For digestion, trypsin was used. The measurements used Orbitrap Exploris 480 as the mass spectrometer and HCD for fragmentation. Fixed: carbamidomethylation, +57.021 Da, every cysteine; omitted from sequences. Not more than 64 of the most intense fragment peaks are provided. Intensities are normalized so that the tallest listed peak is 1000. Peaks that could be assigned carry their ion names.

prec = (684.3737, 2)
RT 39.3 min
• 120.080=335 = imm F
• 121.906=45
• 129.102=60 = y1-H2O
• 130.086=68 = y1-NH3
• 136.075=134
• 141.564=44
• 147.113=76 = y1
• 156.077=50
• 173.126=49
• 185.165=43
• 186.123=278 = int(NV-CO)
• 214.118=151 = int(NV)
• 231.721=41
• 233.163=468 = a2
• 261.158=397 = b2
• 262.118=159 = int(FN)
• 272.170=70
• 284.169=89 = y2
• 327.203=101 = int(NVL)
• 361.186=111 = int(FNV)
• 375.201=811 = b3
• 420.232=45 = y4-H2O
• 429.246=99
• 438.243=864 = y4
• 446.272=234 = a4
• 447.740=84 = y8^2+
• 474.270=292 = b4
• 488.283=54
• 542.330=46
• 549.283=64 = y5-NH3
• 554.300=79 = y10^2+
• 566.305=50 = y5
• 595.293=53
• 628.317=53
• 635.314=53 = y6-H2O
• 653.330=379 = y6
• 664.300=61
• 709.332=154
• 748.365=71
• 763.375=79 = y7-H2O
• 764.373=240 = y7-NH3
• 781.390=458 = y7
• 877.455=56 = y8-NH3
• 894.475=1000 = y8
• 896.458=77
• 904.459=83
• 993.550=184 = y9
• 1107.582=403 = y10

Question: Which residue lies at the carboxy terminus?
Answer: K (lysine).

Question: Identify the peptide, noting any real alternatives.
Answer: LFNVLQSQPGHK
Est. probability: 99%